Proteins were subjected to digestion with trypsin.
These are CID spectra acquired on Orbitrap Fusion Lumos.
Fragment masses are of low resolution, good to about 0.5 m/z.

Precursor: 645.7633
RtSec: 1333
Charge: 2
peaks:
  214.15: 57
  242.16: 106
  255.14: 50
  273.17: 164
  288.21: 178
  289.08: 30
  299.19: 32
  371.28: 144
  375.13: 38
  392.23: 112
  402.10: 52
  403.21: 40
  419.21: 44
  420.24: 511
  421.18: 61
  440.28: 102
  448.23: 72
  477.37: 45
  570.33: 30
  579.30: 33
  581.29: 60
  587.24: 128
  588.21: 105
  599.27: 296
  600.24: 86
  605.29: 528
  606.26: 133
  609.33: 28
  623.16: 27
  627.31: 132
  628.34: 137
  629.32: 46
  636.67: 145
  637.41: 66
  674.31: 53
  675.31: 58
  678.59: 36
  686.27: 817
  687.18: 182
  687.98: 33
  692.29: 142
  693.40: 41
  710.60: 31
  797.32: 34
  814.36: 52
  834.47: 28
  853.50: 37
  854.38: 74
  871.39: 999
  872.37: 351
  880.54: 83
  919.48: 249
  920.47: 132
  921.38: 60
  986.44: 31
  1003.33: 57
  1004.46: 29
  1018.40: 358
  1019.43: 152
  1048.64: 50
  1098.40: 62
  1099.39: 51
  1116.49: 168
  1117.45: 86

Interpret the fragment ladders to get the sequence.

With a charge of 2+, the precursor at m/z 645.7633 amounts to 1289.512 Da as a neutral molecule.

y ions in order from the C-terminus, measured from water plus a proton (19.018):
y2 288.21: +269.19 = perhaps L/I + R (order unknown)
y3 448.23: +160.02 = C(+57.02)
y 599.27: +151.04 = a stretch of undetermined residues
y 686.27: +87.00 = S
y 814.36: +128.09 = K/Q
y 871.39: +57.03 = G
y 1018.40: +147.01 = F
Delta (MH+ - last y): 272.12 = a stretch of undetermined residues

The b ladder begins at 1.007 (a proton) and is read from the N-terminus:
b 273.17: +272.16 = a stretch of undetermined residues
b 420.24: +147.07 = F
b 477.37: +57.13 = G
b 605.29: +127.92 = K/Q
b 692.29: +87.00 = S
b 1003.33: +311.04 = a stretch of undetermined residues
b 1116.49: +113.16 = L/I
Mass difference, last b ion to MH+ minus H2O: 156.02 = R

What the steps support is (272.16 Da)FG(K/Q)S(151.04 Da)C(+57.02)LR; they leave the rest open. Each L may be isoleucine.

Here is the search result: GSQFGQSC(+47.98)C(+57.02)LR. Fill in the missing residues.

272.16: GSQ, 272.112 by calculation
151.04: C(+47.98), 150.994 by calculation
Calculated mass 1289.513 Da; observed 1289.512 Da.

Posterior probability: 90%
Peak assignments: 255.14 b3-H2O+, 273.17 b3+, 288.21 y2+, 392.23 a4+, 420.24 b4+, 421.18 b4+ M+1, 448.23 y3+, 477.37 b5+, 581.29 y4-H2O+, 587.24 b6-H2O+, 599.27 y4+, 600.24 y4+ M+1, 605.29 b6+, 606.26 b6+ M+1, 636.67 prec-H2O++, 674.31 b7-H2O+, 675.31 b7-NH3+, 686.27 y5+, 687.18 y5+ M+1, 692.29 b7+, 693.40 b7+ M+1, 797.32 y6-NH3+, 814.36 y6+, 854.38 y7-NH3+, 871.39 y7+, 872.37 y7+ M+1, 986.44 b9-NH3+, 1003.33 b9+, 1004.46 b9+ M+1, 1018.40 y8+, 1019.43 y8+ M+1, 1098.40 b10-H2O+, 1116.49 b10+, 1117.45 b10+ M+1